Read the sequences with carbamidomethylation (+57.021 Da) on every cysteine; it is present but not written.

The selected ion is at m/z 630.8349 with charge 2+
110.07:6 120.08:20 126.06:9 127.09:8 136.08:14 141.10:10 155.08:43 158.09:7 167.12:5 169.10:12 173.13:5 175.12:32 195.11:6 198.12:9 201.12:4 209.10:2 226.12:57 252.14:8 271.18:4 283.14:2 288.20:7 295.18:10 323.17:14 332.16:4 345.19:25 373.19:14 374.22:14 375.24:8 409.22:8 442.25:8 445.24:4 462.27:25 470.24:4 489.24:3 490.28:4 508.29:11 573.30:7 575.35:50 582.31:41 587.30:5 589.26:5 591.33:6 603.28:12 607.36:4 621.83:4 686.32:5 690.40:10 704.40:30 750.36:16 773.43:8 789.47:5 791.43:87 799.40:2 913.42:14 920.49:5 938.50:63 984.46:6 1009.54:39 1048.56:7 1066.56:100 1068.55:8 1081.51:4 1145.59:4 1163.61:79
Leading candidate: PPGAFSELSSLR (0.99)
Chemical formula: C56H89N15O18
Mass error: +3.4 ppm
Protein match: Podocan (PODN, Q7Z5L7)
Residues: 254-265
Species: Homo sapiens
Precursor neutral mass: 1259.655 Da
Residues the ladder does not order: none
Peak identities:
110.07 6 ?
120.08 20 imm(F)
126.06 9 ?
127.09 8 PG-CO internal
136.08 14 ?
141.10 10 ?
155.08 43 PG internal
158.09 7 y1-NH3
167.12 5 a2
169.10 12 ?
173.13 5 LS-CO internal
175.12 32 y1
195.11 6 b2
198.12 9 ?
201.12 4 LS internal
209.10 2 ?
226.12 57 PGA internal
252.14 8 b3
271.18 4 y2-NH3
283.14 2 ?
288.20 7 y2
295.18 10 a4
323.17 14 b4
332.16 4 ?
345.19 25 ?
373.19 14 PGAF internal
374.22 14 ?
375.24 8 y3
409.22 8 ?
442.25 8 ?
445.24 4 y4-NH3
462.27 25 y4
470.24 4 b5
489.24 3 ?
490.28 4 ?
508.29 11 ?
573.30 7 y11-H2O++
575.35 50 y5
582.31 41 y11++
587.30 5 ?
589.26 5 PGAFSE internal
591.33 6 ?
603.28 12 ?
607.36 4 ?
621.83 4 prec-H2O++
686.32 5 b7
690.40 10 ?
704.40 30 y6
750.36 16 ?
773.43 8 y7-H2O
789.47 5 ?
791.43 87 y7
799.40 2 b8
913.42 14 ?
920.49 5 y8-H2O
938.50 63 y8
984.46 6 ?
1009.54 39 y9
1048.56 7 y10-H2O
1066.56 100 y10
1068.55 8 ?
1081.51 4 ?
1145.59 4 y11-H2O
1163.61 79 y11

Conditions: Sample organism: Homo sapiens. The fragments were produced by HCD.